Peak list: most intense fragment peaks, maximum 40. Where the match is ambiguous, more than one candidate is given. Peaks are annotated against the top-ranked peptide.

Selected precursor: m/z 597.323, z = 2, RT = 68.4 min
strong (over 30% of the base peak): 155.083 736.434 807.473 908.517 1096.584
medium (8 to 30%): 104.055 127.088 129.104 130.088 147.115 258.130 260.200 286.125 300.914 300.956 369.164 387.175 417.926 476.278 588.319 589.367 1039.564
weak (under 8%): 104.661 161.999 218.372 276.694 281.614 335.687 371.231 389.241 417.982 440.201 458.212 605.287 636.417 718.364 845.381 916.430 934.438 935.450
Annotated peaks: 155.083: b2, 1096.584: y10, 908.517: y8, 807.473: y7, 736.434: y6, 286.125: b3, 260.200: y2, 1039.564: y9, 476.278: y4, 147.115: y1, 588.319: prec-H2O^2, 589.367: y5, 127.088: a2, 104.055: immonium M, 369.164: b4-H2O, 129.104: y1-H2O, 130.088: y1-NH3, 258.130: a3, 387.175: b4, 458.212: b5, 440.201: b5-H2O, 371.231: y3-H2O, 916.430: b9-H2O, 718.364: b7, 934.438: b9, 605.287: b6, 389.241: y3
Peptide: PGMTAFLSEIK
Reliability: very strong, 99%
Monoisotopic mass: 1192.6162 Da; Share of listed intensity explained: 89%; Cleavages seen: 10 of 10; Neutral mass: 1192.631 Da; Cleavage: one end was not made by the enzyme

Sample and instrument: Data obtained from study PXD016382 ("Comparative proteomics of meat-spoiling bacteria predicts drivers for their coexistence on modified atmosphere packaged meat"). Experimental condition: material: bacterial cells; medium: meat simulation medium; time: exponential growth phase. Cleaved with trypsin. Mass spectrometer Q Exactive HF-X, fragmentation HCD.